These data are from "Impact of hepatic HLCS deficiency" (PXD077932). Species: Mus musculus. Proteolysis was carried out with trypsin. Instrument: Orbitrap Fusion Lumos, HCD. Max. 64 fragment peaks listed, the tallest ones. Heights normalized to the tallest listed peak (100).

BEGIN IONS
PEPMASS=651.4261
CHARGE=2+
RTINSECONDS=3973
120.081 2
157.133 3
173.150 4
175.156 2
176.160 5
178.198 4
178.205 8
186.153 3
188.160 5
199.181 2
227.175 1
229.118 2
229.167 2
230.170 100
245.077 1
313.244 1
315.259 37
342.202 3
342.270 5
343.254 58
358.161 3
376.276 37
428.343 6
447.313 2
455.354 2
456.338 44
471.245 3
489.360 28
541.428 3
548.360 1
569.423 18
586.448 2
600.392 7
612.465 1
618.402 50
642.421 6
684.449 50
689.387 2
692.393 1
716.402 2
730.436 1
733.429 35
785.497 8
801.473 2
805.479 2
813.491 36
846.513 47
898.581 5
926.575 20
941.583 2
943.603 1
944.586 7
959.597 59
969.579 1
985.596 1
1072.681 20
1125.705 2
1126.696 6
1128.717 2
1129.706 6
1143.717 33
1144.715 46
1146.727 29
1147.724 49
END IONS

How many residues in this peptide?
Its length is 7 residues.

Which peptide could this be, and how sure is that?
(tmt)-IILDELK(tmt) [0.99]

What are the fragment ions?
internal-IL-CO at 199.181 | internal-IL at 227.175 | internal-LD at 229.118 | cleaved tag at 230.170 | internal-DE at 245.077 | a1+ at 315.259 | internal-ILD at 342.202 | b1+ at 343.254 | internal-LDE at 358.161 | y1+ at 376.276 | a2+ at 428.343 | b2+ at 456.338 | internal-ILDE at 471.245 | y2+ at 489.360 | a3+ at 541.428 | b3+ at 569.423 | y3-H2O+ at 600.392 | y3+ at 618.402 | parent-H2O++ at 642.421 | b4+ at 684.449 | y4-NH3+ at 716.402 | y4+ at 733.429 | a5+ at 785.497 | b5+ at 813.491 | y5+ at 846.513 | a6+ at 898.581 | b6+ at 926.575 | y6-H2O+ at 941.583 | y6+ at 959.597

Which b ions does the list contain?
b1, b2, b3, b4, b5 and b6.

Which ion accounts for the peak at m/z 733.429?
The peak at m/z 733.429 is assigned to y4+, which represents the last 4 residues (DELK), charge 1+.

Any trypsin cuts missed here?
It has none.

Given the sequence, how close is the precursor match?
Theoretical m/z = 651.4259, thus error = +0.4 ppm.